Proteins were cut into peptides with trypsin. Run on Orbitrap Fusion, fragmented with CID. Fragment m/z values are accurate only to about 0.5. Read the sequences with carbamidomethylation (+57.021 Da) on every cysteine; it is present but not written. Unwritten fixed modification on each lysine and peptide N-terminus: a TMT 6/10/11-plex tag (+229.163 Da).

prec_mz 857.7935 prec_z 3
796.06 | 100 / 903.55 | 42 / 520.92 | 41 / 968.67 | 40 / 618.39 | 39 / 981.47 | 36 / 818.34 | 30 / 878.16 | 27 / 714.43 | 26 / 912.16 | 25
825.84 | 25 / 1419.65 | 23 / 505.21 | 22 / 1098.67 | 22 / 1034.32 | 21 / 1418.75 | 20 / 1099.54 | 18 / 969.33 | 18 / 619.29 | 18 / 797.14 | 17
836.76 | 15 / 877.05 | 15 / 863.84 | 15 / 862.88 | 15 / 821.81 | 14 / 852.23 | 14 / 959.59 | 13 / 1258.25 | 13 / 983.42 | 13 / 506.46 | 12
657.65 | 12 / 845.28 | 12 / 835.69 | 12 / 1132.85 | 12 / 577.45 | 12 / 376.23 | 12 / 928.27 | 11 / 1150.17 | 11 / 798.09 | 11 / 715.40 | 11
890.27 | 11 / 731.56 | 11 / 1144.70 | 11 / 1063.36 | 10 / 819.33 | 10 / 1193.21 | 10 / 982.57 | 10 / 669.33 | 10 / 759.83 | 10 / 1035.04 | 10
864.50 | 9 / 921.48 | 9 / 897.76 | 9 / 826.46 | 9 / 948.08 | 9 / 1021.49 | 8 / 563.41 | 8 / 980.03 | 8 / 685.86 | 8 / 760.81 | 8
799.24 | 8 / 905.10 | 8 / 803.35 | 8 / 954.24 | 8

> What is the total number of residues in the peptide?
A total of 17 residues.

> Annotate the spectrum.
b(11)^2+ at 796.06, b(6) at 903.55, b(7)^2+ at 520.92, b(14)-H2O^2+ at 968.67, y(3) at 618.39, y(6) at 981.47, y(5) at 818.34, b(10)^2+ or y(4)-NH3 at 714.43, y(2) at 505.21, b(16)^2+ at 1098.67, b(15)^2+ at 1034.32, y(9) at 1418.75, y(3) isotope at 619.29, b(9)^2+ at 657.65, b(8)^2+ at 577.45, y(1) at 376.23, y(4) at 731.56, y(7) at 1144.70, y(5) isotope at 819.33, y(6) isotope at 982.57

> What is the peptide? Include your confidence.
GQFLIDHICNYYSLLEK
Estimated confidence: confident, 99%

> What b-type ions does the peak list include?
b6, b7, b8, b9, b11, b15 and b16.

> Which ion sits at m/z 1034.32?
m/z 1034.32 represents b(15)^2+, namely the first 15 residues (GQFLIDHICNYYSLL), charge 2+.